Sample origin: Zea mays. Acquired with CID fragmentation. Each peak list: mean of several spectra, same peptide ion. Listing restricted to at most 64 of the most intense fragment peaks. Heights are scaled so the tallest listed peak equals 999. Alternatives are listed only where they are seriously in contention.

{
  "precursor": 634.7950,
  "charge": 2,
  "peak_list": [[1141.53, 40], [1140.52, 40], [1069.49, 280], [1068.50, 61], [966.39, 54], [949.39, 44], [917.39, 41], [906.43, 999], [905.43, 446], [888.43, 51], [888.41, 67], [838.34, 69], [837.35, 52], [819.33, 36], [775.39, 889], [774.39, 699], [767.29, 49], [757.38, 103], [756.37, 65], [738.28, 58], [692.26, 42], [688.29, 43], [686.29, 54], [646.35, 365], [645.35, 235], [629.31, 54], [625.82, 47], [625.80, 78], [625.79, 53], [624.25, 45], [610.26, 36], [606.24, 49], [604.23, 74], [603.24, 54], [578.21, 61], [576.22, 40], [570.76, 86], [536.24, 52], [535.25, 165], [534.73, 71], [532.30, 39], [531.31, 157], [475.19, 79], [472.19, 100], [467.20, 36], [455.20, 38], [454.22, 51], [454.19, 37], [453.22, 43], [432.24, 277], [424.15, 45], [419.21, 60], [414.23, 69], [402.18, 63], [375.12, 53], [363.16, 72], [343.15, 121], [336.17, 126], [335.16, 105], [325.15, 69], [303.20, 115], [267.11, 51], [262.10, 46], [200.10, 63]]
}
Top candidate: AGAYMEN[Deamidated]VEVGK
Match confidence: firm
Mods: deamidation on N7 | Formula: C54H85N13O20S | Calculated mass: 1267.5755 Da | Bond coverage: 8 of 11 | Residues the ladder does not order: A1-G2, V10-K12
Peak annotations:
* 200.10 = b3
* 303.20 = y3
* 363.16 = b4
* 414.23 = y4-H2O
* 424.15 = internal YME
* 432.24 = y4
* 531.31 = y5
* 535.25 = y9(2+)
* 570.76 = y10(2+)
* 625.79 = precursor-H2O(2+)
* 629.31 = y6-NH3
* 646.35 = y6
* 738.28 = b7
* 757.38 = y7-H2O
* 775.39 = y7
* 819.33 = b8-H2O
* 837.35 = b8
* 888.41 = y8-H2O
* 906.43 = y8
* 949.39 = b9-NH3
* 966.39 = b9
* 1069.49 = y9
* 1140.52 = y10
* 1141.53 = y10 iso1